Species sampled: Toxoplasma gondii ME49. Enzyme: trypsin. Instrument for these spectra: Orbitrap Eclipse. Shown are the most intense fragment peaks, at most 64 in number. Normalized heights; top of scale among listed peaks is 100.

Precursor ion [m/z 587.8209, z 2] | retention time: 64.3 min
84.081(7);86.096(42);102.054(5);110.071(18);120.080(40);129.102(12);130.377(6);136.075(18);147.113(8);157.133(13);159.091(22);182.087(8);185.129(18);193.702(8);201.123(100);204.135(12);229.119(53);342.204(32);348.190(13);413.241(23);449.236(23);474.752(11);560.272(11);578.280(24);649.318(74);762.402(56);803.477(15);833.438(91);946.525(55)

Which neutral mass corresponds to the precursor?
The m/z less the proton mass (1.00728), all multiplied by 2, is 1173.627 Da.

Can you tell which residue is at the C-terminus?
That is lysine (K).

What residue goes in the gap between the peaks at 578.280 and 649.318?
The residue mass of alanine (A) is 71.037, which matches the gap of 71.038.

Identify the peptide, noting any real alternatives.
1. DIIALAETGSGK, very strong, 99%

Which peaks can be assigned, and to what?
  84.081 immonium K-NH3
  86.096 immonium L/I
  102.054 immonium E
  129.102 y1-H2O
  147.113 y1
  157.133 int. IA-CO
  185.129 int. IA
  201.123 a2
  204.135 y2
  229.119 b2
  342.204 b3
  348.190 y4
  413.241 b4
  449.236 y5
  560.272 y6-H2O
  578.280 y6
  649.318 y7
  762.402 y8
  833.438 y9
  946.525 y10

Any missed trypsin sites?
Missed cleavages: none.

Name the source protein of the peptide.
DEAD/DEAH box helicase family protein (TGME49_279330, A0A125YT38), residues 90 to 101.